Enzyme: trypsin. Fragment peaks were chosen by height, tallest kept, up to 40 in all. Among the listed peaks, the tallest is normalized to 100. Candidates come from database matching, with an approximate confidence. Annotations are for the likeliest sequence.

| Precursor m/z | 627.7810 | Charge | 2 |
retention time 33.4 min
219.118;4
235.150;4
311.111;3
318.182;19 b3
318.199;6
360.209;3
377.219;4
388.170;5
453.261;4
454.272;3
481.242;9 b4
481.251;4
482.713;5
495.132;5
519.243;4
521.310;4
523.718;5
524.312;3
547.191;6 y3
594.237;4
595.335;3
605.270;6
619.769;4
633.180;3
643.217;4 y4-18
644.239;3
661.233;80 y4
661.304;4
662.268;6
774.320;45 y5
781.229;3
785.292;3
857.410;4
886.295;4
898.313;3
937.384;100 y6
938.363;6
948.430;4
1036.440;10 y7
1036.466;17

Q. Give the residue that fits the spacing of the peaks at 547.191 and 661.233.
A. Here the gap is 114.042, a match for asparagine (N) with its residue mass of 114.043.

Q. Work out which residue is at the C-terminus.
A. Arginine, R.

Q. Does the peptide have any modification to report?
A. Yes. Modification list: phosphorylation on Y8.

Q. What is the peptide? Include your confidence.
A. {"AFVYINEY[+79.9663]R": 0.99}